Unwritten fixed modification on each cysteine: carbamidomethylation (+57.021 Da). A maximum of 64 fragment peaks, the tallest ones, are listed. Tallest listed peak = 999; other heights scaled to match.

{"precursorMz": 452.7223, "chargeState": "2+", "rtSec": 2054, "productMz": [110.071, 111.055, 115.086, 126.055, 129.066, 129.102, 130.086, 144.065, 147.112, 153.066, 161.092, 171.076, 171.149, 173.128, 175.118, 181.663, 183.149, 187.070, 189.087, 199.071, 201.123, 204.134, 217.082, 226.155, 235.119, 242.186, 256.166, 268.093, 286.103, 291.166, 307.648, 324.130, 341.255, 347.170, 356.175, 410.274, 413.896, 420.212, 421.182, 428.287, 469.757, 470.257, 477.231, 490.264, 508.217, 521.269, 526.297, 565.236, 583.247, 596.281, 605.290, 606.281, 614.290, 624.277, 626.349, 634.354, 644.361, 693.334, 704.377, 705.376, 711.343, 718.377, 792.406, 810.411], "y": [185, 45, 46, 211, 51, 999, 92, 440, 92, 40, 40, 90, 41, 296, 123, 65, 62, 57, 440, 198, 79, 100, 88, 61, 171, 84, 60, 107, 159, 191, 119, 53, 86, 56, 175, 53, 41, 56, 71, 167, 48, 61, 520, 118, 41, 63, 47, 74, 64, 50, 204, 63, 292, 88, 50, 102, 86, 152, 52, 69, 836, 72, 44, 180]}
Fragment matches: 175.118 y1, 490.264 y4, 605.290 y5, 718.377 y6, 187.070 b2
Candidates:
- ADIDSVER | very likely, 90%
Elemental formula: C36H61N11O16; Calculated monoisotopic mass: 903.4298 Da; Mass error: +0.3 ppm; Intensity explained: 6%; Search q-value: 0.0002; Protein: Conserved protein (Rv3773c, P72040); Protein's organism: Mycobacterium tuberculosis; Observed mass: 903.430 Da; Order taken from the database: A1-D2, S5-E7

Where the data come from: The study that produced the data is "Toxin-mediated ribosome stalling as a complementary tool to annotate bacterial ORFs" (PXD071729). Derived from Mycobacterium tuberculosis H37Rv. Enzyme used for proteolysis: trypsin. Instrument: Orbitrap Eclipse.